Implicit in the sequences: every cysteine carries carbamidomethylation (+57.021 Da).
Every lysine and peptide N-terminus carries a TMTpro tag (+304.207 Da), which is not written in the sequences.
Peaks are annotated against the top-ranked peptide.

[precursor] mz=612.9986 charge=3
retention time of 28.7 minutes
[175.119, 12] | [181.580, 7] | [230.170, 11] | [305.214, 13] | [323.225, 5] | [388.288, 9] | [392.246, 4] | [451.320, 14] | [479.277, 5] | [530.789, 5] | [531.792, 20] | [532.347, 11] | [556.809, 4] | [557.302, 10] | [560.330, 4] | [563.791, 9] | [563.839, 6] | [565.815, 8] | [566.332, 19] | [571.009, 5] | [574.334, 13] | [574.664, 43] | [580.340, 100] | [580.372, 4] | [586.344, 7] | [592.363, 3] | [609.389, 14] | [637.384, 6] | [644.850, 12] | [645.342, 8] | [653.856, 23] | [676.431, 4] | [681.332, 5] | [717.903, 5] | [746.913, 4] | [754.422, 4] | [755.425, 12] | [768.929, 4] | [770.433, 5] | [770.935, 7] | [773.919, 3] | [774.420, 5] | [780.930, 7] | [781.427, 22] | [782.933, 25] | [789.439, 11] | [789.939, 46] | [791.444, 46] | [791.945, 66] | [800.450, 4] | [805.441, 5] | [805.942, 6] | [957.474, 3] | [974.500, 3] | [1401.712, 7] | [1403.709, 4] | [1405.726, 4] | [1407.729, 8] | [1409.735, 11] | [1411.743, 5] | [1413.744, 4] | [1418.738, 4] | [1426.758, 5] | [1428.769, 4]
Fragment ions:
451.320 → y1
637.384 → y3
392.246 → b1
479.277 → b2
592.363 → b3
574.334 → y7-98^2
644.850 → b9-98^2
580.340 → p-98^3
305.214 → whole tag
Match: SSLS[Phospho]RERGEK (high, 99%)
Modifications: phosphorylation on S4; Formula: C61[13C]14H132N19[15N]4O27P; Error: -0.7 ppm; Intensity explained: 22%; Bonds covered: 5 of 9; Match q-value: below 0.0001; From protein: Eukaryotic translation initiation factor 4 gamma 1 (EIF4G1, Q04637); Protein positions: 1144-1153; Taxon: Homo sapiens; Observed mass: 1835.974 Da; Residues whose order the peaks leave open: S4-R7, G8-E9

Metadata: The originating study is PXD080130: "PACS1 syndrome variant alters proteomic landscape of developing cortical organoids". Material from Homo sapiens was analysed. Experimental condition: material: cortical organoids. Proteins were cut into peptides with trypsin. MS instrument: Orbitrap Fusion Lumos | fragmentation: HCD.